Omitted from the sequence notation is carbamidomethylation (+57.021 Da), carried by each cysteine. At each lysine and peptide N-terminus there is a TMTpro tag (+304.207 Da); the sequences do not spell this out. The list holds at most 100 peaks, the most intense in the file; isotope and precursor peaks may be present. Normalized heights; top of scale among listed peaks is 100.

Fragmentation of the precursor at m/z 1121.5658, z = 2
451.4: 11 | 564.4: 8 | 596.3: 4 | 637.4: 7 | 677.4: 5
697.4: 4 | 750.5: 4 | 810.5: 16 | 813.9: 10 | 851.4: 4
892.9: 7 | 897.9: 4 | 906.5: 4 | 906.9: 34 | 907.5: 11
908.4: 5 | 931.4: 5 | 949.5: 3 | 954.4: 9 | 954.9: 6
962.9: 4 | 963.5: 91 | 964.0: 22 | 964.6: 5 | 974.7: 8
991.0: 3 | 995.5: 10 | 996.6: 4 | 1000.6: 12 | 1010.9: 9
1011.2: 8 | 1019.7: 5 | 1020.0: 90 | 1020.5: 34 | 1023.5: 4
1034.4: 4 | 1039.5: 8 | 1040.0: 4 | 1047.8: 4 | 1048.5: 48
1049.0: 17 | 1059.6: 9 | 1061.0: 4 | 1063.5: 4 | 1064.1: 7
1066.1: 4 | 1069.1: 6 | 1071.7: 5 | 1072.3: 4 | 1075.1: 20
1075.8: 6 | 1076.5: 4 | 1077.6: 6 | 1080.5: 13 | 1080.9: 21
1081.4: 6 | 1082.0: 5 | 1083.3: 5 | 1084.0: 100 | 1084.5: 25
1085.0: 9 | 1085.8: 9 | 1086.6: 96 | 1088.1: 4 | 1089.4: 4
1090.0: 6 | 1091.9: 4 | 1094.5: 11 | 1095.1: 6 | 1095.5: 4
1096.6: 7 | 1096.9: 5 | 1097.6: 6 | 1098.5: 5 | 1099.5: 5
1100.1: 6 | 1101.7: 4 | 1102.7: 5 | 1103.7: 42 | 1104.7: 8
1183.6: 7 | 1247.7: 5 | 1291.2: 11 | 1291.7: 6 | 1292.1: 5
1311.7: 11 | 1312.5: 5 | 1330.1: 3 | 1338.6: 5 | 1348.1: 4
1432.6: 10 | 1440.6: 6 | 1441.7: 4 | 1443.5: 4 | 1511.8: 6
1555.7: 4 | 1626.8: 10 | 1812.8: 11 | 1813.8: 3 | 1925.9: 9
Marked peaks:
596.3 → b2
697.4 → b3
810.5 → b4
931.4 → y9
995.5 → b6
996.6 → b6 iso1
1059.6 → y10
1096.6 → b7
1183.6 → b8
1247.7 → y12
1311.7 → b9
1432.6 → y14
1511.8 → b11
1626.8 → b12
1812.8 → b13
1813.8 → b13 iso1
1925.9 → b14
Proposed sequence: QYTLGQTSQEADWLIGAG
Probability correct: 90%
Mods: only the fixed ones | Elemental formula: C93[13C]7H153N23[15N]2O33 | Monoisotopic mass: 2241.1238 Da | Precursor mass error: -3.0 ppm | Protein's organism: Streptomyces formicae | Residues the ladder does not order: Q1-Y2, G5-Q6, E10-A11, I15-G18

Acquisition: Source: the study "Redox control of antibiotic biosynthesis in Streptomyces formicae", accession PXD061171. Taxon: Streptomyces formicae. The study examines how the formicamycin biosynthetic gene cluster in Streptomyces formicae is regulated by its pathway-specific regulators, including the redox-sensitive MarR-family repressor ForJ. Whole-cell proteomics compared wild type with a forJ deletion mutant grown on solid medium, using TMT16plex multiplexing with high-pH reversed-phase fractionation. Protease used: trypsin. Spectra were acquired by CID fragmentation; the instrument was Orbitrap Eclipse. Fragment masses are of low resolution, good to about 0.5 m/z.